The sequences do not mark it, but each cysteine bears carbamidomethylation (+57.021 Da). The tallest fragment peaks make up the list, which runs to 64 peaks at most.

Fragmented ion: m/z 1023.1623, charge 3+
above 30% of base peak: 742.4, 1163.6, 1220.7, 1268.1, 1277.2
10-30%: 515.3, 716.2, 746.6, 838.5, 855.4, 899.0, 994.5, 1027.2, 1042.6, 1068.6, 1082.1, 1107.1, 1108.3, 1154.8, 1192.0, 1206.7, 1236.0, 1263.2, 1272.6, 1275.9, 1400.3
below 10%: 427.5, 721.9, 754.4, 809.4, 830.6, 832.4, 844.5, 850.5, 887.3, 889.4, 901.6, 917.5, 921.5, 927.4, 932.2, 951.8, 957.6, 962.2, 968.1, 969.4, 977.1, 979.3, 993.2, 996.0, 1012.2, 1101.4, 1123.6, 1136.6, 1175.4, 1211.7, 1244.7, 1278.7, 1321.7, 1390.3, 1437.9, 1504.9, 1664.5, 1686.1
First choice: RTPFTASGESEILDLEGDMYLGGLPENR
Reliability: 0.85
Close rivals: something unlisted, probability 0.15
Mods: none | Molecular formula: C132H207N35O47S | Calculated monoisotopic mass: 3066.4604 Da | Mass error: +1.5 ppm | Intensity explained: 46% | Stretches of unproven order: R1-D14, G17-Y20, P25-E26, N27-R28
Peaks accounted for: y4 (515.3); y7 (742.4); y8 (855.4); y12 (1321.7); b14 (1504.9); b15 2+ (809.4); b20 2+ (1107.1); b22 2+ (1192.0); b23 2+ (1220.7); b24 2+ (1277.2); b26 2+ (1390.3); y8-NH3 (838.5); b23-H2O 2+ (1211.7); b24-H2O 2+ (1268.1); b11 or b21 2+ (1163.6)

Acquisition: The study covers Mus musculus and Rattus norvegicus. Sample details: material: brain membrane fraction; treatment: affinity purification with anti-NRX3; method: Orbitrap Elite, CID top10. Digestion was done with trypsin. Fragment tolerance: 0.5 m/z.